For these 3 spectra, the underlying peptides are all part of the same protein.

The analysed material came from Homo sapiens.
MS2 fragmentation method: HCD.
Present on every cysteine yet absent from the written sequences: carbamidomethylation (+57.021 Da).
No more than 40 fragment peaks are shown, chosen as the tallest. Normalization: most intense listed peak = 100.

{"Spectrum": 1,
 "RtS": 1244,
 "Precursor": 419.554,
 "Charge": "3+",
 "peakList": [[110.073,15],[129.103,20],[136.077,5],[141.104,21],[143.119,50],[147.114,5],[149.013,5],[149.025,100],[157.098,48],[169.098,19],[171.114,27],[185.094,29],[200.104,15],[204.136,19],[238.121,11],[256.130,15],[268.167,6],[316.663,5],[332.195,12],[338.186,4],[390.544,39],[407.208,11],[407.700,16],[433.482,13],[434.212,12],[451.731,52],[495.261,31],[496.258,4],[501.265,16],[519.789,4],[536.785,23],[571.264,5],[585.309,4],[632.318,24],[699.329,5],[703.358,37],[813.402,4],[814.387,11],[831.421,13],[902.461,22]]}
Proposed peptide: SPAVAQAHYQGK
Posterior probability: 0.99
Annotated peaks:
147.114	y1
204.136	y2
332.195	y3
495.261	y4
632.318	y5
316.663	y5^2
703.358	y6
831.421	y7
902.461	y8
451.731	y8^2
501.265	y9^2
536.785	y10^2
585.309	y11^2
390.544	y11^3
185.094	b2
256.130	b3
129.103	y1-18
814.387	y7-17
407.700	y7-17^2
238.121	b3-18
157.098	a2
141.104	internal PA-28
143.119	internal AV-28
169.098	internal PA
171.114	internal AV
200.104	internal AQ
268.167	internal PAV
110.073	immonium H
136.077	immonium Y

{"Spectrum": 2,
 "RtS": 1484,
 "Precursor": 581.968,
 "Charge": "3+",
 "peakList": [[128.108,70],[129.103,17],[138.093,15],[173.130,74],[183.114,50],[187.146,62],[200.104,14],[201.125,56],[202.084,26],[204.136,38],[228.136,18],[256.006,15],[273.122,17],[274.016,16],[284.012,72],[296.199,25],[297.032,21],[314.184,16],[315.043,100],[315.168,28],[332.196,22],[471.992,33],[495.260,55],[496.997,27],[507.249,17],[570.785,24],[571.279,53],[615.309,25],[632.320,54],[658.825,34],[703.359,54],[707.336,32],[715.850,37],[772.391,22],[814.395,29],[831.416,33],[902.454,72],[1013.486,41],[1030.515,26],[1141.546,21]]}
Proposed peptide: VTLNSAQQAQAHYQGK
Posterior probability: 0.99
Annotated peaks:
204.136	y2
332.196	y3
495.260	y4
632.320	y5
703.359	y6
831.416	y7
902.454	y8
1030.515	y9
615.309	y11^2
658.825	y12^2
715.850	y13^2
772.391	y14^2
201.125	b2
129.103	y1-18
314.184	y3-18
315.168	y3-17
814.395	y7-17
1013.486	y9-17
507.249	y9-17^2
1141.546	y10-17
571.279	y10-17^2
707.336	y13-17^2
183.114	b2-18
296.199	b3-18
173.130	a2
200.104	internal AQ
202.084	internal NS
228.136	internal LN
273.122	internal NSA

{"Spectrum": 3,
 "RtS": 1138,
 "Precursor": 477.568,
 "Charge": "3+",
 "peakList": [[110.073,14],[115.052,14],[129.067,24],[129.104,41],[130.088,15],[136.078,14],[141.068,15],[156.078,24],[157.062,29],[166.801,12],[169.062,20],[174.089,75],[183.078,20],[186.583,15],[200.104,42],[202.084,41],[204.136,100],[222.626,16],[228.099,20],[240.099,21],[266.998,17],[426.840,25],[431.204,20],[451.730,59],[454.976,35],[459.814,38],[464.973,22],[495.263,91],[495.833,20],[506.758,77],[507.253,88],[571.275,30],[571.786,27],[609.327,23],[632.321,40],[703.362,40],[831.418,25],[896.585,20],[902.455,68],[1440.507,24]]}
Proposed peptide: NSAQQAQAHYQGK
Posterior probability: 0.99
Annotated peaks:
204.136	y2
495.263	y4
632.321	y5
703.362	y6
831.418	y7
902.455	y8
451.730	y8^2
202.084	b2
129.104	y1-18
130.088	y1-17
507.253	y9-17^2
571.275	y10-17^2
174.089	a2
200.104	internal AQ
110.073	immonium H
136.078	immonium Y

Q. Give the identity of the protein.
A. Zinc finger matrin-type protein 3 (ZMAT3, Q9HA38).

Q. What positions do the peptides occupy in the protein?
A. VTLNSAQQAQAHYQGK (77-92), NSAQQAQAHYQGK (80-92), SPAVAQAHYQGK (158-169).

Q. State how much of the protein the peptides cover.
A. The sequence coverage is 28 of 289 residues, equal to 10%.